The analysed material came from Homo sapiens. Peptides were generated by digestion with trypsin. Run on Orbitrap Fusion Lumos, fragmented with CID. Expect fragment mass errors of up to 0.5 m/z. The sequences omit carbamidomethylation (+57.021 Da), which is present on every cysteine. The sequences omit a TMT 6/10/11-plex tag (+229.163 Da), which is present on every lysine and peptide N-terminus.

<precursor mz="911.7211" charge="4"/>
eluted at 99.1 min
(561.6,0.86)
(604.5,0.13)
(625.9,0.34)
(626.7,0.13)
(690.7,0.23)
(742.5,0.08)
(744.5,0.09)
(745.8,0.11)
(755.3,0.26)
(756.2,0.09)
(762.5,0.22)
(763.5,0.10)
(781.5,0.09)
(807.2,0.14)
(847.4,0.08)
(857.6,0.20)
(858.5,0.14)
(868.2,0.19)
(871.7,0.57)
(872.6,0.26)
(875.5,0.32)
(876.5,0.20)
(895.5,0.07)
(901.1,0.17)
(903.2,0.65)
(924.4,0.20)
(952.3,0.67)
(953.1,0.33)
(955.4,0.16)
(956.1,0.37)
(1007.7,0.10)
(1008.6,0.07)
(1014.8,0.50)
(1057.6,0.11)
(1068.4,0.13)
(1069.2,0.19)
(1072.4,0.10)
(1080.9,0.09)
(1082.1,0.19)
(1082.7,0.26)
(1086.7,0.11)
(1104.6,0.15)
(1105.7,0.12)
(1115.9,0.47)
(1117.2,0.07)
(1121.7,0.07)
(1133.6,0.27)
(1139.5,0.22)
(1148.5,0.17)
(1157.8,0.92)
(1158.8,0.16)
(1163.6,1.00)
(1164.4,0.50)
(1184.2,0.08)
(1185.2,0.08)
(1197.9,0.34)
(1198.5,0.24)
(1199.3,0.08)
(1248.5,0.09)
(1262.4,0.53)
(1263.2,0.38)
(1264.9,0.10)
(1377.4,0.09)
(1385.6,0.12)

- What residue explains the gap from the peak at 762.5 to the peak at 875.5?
  Gap 113.0: leucine or isoleucine (L/I), residue mass 113.1.

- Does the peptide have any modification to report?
  No, none to report.

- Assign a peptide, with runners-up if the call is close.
  ASSEGTIPQVQREEPAPEEEEPLLLQRPER
Estimated confidence: high

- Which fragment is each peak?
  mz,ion
561.6,y9++
604.5,b4
625.9,y10++
742.5,b12++
762.5,b6
763.5,b6 13C
781.5,y6-NH3
807.2,b13++
868.2,y14++
871.7,b14++
875.5,b7
876.5,b7 13C
903.2,y15++
952.3,y16++
1007.7,y8-NH3 or y17-H2O++
1068.4,b18++
1082.1,b27+++
1104.6,y9-NH3
1105.7,y9-NH3 13C
1121.7,y9
1197.9,b20++
1262.4,b21++
1385.6,y23++

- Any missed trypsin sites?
  1 in total, after R12.

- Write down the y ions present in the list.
  y9, y10, y14, y15, y16 and y23.